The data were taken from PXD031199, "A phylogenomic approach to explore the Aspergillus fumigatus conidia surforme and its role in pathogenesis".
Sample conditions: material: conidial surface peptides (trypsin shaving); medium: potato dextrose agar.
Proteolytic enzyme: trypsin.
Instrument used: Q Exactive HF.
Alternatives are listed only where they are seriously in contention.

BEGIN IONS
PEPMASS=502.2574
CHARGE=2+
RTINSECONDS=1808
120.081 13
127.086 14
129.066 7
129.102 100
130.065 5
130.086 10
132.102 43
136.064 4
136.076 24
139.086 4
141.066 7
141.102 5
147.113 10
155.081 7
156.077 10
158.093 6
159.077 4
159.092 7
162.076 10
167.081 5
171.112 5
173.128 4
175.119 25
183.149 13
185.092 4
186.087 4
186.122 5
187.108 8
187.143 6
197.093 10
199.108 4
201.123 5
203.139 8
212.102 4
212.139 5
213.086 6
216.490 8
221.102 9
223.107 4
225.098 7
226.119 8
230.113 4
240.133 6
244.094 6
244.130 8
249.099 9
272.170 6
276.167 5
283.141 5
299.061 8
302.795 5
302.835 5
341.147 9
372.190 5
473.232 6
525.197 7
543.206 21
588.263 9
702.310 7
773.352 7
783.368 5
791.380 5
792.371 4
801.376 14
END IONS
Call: AGDKTDVGGAL
ID confidence: 0.99
Modifications: none
Elemental formula: C41H70N12O17
Theoretical neutral mass: 1002.4982 Da
Explained intensity: 17%
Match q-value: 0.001
From protein: Hydrophobin (ALT_5438, A0AAN4PK28)
Position in protein: 59-69
Measured neutral mass: 1002.500 Da
Specificity: one end was not made by the enzyme
Peak assignments: 132.102 = y1, 203.139 = y2, 129.066 = b2, 244.094 = b3, 372.190 = b4, 473.232 = b5, 588.263 = b6, 801.376 = b9, 783.368 = b9-18